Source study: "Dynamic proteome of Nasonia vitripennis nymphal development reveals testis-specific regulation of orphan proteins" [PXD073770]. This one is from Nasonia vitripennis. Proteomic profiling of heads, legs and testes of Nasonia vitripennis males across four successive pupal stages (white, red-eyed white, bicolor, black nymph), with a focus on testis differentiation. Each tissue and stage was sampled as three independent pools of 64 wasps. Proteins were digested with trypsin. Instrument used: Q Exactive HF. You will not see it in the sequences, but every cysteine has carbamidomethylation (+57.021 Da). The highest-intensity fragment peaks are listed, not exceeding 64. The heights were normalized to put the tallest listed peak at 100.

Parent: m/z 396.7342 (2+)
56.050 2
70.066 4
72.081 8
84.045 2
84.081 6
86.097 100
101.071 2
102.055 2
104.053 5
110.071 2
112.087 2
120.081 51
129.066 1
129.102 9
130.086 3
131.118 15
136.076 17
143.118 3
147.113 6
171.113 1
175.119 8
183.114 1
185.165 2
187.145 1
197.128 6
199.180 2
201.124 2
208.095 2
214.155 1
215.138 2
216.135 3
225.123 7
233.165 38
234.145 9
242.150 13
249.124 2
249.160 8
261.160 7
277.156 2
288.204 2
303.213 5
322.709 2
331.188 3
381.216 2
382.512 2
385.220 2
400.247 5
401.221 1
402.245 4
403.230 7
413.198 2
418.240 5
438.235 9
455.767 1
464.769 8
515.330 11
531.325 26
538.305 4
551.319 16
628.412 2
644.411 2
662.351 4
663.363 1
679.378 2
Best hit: LQLGFSK [high]
Precursor error: -0.4 ppm
Share of listed intensity explained: 52%
Stretches of unproven order: none
Annotated peaks: 147.113 y1+, 234.145 y2+, 381.216 y3+, 438.235 y4+, 551.319 y5+, 679.378 y6+, 242.150 b2+, 129.102 y1-H2O+, 130.086 y1-NH3+, 216.135 y2-H2O+, 662.351 y6-NH3+, 331.188 y6-H2O++, 225.123 b2-NH3+, 214.155 a2+, 143.118 int(LG-CO), 171.113 int(LG), 84.045 Imm-Q-NH3, 84.081 Imm-K-NH3, 86.097 Imm-L/I, 101.071 Imm-Q, 120.081 Imm-F